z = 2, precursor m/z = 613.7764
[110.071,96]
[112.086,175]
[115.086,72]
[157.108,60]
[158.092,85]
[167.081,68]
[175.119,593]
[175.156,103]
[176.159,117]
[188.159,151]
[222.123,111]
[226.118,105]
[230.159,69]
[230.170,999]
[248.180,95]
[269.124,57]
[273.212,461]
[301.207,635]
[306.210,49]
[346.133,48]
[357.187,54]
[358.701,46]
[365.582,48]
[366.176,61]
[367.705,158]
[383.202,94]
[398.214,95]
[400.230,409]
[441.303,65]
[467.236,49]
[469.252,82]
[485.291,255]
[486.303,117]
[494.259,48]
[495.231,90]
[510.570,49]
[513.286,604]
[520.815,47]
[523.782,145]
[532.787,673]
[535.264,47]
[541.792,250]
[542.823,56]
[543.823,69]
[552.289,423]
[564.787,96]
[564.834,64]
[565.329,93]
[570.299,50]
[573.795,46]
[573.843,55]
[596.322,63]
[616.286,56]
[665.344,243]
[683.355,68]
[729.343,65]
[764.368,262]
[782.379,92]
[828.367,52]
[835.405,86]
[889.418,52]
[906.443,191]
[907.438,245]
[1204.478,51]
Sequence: [+229.1629]-APDM[+15.9949]S[+79.9663]PQR (prob. 0.99)
Modifications: a TMT 6/10/11-plex tag on the N-terminus, oxidation on M4 and phosphorylation on S5
Precursor mass error: +1.4 ppm
Matched intensity: 47%
Organism: Homo sapiens
Residues the ladder does not order: P2-D3, M4-S5, P6-Q7
Fragment assignments: 175.119 = y1, 400.230 = y3, 301.207 = b1, 513.286 = b3, 157.108 = y1-18, 158.092 = y1-17, 383.202 = y3-17, 469.252 = y4-98, 616.286 = y5-98, 828.367 = y7-98, 596.322 = b4-64, 729.343 = b5-98, 273.212 = a1, 485.291 = a3, 564.787 = precursor-98^2, 112.086 = R-17 immonium, 230.170 = intact tag

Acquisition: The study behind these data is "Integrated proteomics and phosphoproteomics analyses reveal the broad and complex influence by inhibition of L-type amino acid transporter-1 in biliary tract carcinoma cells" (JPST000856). The origin of the sample is Homo sapiens. The sample: strain: KKU-213; material: biliary tract cancer cells; extract: IMAC phosphopeptide enrichment. The digest was prepared with trypsin. Data were collected on Q Exactive.